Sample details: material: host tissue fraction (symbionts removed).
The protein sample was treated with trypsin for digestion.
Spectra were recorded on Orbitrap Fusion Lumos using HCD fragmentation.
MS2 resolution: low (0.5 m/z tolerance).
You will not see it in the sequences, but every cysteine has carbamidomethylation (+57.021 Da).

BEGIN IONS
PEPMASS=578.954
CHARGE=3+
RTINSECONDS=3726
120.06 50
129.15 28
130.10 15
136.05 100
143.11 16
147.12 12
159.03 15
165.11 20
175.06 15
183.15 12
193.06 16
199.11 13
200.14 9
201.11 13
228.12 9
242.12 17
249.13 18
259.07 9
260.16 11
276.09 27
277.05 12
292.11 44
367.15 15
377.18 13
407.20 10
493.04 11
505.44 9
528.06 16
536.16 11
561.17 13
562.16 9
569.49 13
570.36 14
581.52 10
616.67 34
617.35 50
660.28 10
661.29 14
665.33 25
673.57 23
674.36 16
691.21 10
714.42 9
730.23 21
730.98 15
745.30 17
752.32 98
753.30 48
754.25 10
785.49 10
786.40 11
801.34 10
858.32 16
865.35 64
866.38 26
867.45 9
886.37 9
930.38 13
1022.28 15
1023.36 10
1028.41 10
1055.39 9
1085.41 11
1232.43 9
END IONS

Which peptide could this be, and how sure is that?
FQINPIDTDKWSDR (prob. 99%)

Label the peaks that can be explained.
imm F (120.06); imm W (159.03); y1 (175.06); b2-NH3 (259.07); b2 (276.09); y3 (377.18); y10++ (616.67); y5 (691.21); b12-H2O++ (714.42); y12++ (730.23); y8 (1022.28); y8 iso1 (1023.36); y10 (1232.43)

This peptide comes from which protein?
Uncharacterized protein (A0A913X4C4), residues 318 to 331.

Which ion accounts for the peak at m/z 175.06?
Peak m/z 175.06 -> y1: the last residue (R), charge 1+.